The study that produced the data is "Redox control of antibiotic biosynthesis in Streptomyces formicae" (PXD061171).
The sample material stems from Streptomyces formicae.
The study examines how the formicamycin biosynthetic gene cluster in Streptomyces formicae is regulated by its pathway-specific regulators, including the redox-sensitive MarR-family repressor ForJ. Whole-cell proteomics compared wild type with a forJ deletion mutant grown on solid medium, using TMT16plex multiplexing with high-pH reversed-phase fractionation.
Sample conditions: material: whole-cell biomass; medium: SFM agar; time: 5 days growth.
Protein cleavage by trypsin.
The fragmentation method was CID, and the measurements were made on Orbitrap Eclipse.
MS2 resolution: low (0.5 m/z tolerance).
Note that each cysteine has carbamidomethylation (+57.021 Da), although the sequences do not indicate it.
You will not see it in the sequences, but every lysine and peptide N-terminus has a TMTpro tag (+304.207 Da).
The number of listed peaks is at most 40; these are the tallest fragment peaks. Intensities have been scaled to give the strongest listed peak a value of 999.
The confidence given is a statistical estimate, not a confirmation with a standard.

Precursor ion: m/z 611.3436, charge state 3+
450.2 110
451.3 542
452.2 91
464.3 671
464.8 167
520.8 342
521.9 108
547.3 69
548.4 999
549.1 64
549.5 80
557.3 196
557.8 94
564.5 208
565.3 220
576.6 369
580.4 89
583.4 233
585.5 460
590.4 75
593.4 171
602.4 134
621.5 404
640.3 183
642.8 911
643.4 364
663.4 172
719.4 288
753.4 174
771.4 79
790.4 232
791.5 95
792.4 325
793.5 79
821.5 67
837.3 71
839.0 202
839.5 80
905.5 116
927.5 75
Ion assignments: 451.3 is y1, 452.2 is y1 iso1, 464.3 is b5 2+, 520.8 is b6 2+, 548.4 is y2, 557.3 is y7 2+, 585.5 is b7 2+, 590.4 is b2, 642.8 is b8 2+, 663.4 is y3, 719.4 is b3, 790.4 is b4, 791.5 is b4 iso1, 792.4 is y4, 793.5 is y4 iso1, 905.5 is y5, 927.5 is b5
ID: WVEAHIEDPK (high, 99%)
Modifications: only the fixed ones | Elemental formula: C72[13C]14H132N16[15N]4O23 | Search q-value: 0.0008 | Protein's organism: Streptomyces formicae | Neutral mass: 1831.009 Da | Cleavage: one end was not made by the enzyme